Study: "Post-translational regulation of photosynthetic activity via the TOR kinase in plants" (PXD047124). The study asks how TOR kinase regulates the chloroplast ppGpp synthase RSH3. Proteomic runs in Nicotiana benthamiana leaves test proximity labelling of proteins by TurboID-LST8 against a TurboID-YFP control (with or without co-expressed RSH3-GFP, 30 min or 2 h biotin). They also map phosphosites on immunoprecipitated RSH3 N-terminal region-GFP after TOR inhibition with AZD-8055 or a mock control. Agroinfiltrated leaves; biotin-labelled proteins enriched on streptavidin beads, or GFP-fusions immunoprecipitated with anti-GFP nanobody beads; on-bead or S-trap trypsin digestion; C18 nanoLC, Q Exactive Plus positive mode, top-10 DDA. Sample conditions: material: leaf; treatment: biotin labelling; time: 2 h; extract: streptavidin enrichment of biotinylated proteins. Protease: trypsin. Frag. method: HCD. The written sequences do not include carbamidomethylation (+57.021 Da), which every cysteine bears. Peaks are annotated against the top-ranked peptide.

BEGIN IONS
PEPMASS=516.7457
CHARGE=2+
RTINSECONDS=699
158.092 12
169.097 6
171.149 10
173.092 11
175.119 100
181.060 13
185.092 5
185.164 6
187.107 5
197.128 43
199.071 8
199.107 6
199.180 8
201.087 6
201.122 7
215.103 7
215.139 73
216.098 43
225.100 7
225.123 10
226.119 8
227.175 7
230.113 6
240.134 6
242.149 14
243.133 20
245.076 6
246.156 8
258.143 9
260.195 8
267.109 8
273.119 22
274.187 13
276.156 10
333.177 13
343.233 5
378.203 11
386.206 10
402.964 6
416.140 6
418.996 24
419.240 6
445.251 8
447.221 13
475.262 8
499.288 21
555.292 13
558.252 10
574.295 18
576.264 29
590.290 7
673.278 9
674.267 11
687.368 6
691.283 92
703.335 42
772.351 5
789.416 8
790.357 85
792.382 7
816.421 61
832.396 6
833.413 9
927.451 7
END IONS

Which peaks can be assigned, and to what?
y2 +EK at 276.16; y3 +G at 333.18; y4 +N at 447.22; y5 +E at 576.26; y6 +D at 691.28; y7 +V at 790.36; b2 +EI at 243.13; y2-H2O at 258.14; y5-H2O at 558.25; y6-H2O at 673.28; y6-NH3 at 674.27; y7-H2O at 772.35; b2-H2O at 225.12; a2 at 215.14; int DENG at 416.14

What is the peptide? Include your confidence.
EIVDENGEK, very strong
Probably mixed in: SQLEEQAAR (2+, m/z 516.26): y1 at 175.12; b2 at 216.10; y2 at 246.16; y4 at 445.25; y5 at 574.30; y6 at 703.34; y7 at 816.42